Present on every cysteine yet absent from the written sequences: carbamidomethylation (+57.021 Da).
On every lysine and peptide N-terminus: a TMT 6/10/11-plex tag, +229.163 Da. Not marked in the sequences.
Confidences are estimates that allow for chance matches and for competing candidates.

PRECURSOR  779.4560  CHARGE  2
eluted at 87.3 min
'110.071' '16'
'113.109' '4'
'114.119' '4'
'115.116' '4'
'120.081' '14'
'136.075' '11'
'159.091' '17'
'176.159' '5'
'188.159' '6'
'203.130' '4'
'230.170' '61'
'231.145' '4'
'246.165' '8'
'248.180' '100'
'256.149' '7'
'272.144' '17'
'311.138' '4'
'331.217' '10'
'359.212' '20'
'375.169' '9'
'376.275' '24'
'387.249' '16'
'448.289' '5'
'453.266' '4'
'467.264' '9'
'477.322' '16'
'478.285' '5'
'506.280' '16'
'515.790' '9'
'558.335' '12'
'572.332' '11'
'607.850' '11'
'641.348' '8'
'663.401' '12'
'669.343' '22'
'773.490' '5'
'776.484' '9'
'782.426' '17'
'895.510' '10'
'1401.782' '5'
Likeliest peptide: EFYILWTK (prob. 99%)
Modifications: only the fixed ones
Chemical formula: C72[13C]8H118N12[15N]2O17
Monoisotopic mass: 1556.9008 Da
Precursor mass error: -2.2 ppm
Explained intensity: 49%
Cleavages seen: 7 of 7
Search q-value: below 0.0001
Protein match: Calpain-2 catalytic subunit (Capn2, O08529)
Residues: 596-603
Precursor neutral mass: 1556.897 Da
Order not shown by the fragments: none
Fragment ions: 120.08 (F immonium) | 136.08 (Y immonium) | 159.09 (W immonium) | 230.17 (tag ion) | 331.22 (a1) | 359.21 (b1) | 376.28 (y1) | 477.32 (y2) | 478.29 (a2) | 506.28 (b2) | 641.35 (a3) | 663.40 (y3) | 669.34 (b3) | 776.48 (y4) | 782.43 (b4) | 895.51 (b5)

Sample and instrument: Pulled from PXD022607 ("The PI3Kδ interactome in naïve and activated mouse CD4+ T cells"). The specimen is from Mus musculus. Sample details: material: CD4+ T cell blasts; extract: streptavidin affinity purification; mixed: p110δ-AviTag vs control pull-down, unstimulated vs TCR-stimulated. Enzymatic digestion was performed using trypsin. Instrument: Q Exactive Plus (fragmentation by HCD).